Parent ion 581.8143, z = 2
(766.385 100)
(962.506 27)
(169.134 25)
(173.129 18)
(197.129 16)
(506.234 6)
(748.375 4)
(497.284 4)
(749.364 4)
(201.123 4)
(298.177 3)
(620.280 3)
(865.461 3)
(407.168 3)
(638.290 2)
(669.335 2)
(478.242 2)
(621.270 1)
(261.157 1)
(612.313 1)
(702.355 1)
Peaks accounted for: [(261.16, "y2 +NK"), (497.28, "y4 +HV"), (612.31, "y5 +D"), (669.34, "y6 +G"), (766.39, "y7 +P"), (865.46, "y8 +V"), (962.51, "y9 +P"), (201.12, "b2 +SI"), (298.18, "b3 +P"), (748.38, "y7-H2O"), (749.36, "y7-NH3"), (173.13, "a2"), (169.13, "int(PV-CO)"), (197.13, "int(PV)"), (407.17, "int(PGDH)"), (506.23, "int(PGDHV)"), (620.28, "int(PGDHVN)")]
Possible peptides:
1. SIPVPGDHVNK (prob. 99%)
PTMs: none
Theoretical neutral mass: 1161.6142 Da
Mass error: -0.2 ppm
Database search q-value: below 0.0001
Order not fixed by the main ion series: S1-I2, H8-V9, N10-K11

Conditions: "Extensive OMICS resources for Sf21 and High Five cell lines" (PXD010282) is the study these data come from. Species listed for the study: Spodoptera frugiperda and Trichoplusia ni. Conditions of this sample: strain: High Five; material: cells; extract: tryptic peptides, high pH reversed-phase prefractionated; method: MaxQuant Andromeda peak list, HCD FTMS. The peptides come from proteins digested with trypsin. Where isotope peaks gave a fragment's charge, it was converted to its singly charged m/z.